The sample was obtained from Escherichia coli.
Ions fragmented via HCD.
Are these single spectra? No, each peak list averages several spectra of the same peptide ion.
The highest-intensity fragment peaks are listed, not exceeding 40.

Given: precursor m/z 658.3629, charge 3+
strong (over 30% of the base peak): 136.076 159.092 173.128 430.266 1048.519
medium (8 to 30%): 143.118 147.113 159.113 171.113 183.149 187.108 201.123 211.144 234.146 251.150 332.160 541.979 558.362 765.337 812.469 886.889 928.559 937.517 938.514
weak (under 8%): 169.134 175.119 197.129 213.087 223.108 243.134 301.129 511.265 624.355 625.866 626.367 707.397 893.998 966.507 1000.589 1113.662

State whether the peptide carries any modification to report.
Yes, record deamidation on N10.

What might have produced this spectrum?
VSYPIYHIDN(+0.98)IVKPVSK (near certain)

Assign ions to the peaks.
ion	m/z
Y immonium	136.076
y4	430.266
y14++	812.469
b2	187.108
HI internal	251.150
a2	159.113
PI-CO internal	183.149
y1	147.113
y2	234.146
PI internal	211.144
b3-H2O	332.160
y5	558.362
y14+++	541.979
y16++	937.517
y12++	707.397
y9	1000.589
y15++	893.998
PIYH internal	511.265
y10	1113.662
y11++ isotope	626.367
YH internal	301.129
y11++	625.866
PV internal	197.129
PIYHI internal	624.355
PV-CO internal	169.134